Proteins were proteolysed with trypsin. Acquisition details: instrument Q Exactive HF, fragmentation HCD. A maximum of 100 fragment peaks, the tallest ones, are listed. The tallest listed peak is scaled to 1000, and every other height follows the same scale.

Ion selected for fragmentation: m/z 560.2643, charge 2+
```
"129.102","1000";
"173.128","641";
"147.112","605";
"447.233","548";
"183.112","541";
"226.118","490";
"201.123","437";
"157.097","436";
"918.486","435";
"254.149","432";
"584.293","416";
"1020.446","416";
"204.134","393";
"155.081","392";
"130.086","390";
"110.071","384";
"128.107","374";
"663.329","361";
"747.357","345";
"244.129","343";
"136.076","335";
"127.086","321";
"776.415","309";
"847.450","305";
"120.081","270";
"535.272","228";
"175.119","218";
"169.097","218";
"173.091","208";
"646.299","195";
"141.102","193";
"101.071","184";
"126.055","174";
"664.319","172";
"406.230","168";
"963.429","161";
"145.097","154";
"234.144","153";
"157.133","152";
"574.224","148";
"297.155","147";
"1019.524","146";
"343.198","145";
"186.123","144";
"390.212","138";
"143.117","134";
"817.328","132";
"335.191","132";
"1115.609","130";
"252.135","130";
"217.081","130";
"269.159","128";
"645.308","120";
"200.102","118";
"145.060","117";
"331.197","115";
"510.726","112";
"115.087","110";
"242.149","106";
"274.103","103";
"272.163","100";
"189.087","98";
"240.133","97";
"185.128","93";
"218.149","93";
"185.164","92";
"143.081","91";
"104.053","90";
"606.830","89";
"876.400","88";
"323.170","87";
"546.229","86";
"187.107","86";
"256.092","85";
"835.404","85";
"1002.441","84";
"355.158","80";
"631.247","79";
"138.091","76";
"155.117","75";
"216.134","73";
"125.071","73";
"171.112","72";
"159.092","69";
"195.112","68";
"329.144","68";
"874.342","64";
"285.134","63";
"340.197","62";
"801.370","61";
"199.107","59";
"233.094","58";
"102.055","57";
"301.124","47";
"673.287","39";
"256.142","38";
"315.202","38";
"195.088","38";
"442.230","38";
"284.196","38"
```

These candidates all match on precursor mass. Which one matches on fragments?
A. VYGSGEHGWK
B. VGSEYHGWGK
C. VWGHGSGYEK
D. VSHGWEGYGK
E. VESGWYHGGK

Answer: B

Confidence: 99%
Peak assignments: a2 (129.102), y1 (147.112), y4 (447.233), b3-H2O (226.118), b2 (157.097), y5 (584.293), y9 (1020.446), y2 (204.134), y1-NH3 (130.086), imm H (110.071), y6 (747.357), b3 (244.129), imm Y (136.076), y8 (963.429), y2-H2O (186.123), y3 (390.212), y9²⁺ (510.726), int(GSE) (274.103), y7 (876.400), y2-NH3 (187.107), int(GSE-H2O) (256.092), y9-H2O (1002.441), b4-H2O (355.158), a3 (216.134), imm W (159.092), imm E (102.055), b6 (673.287)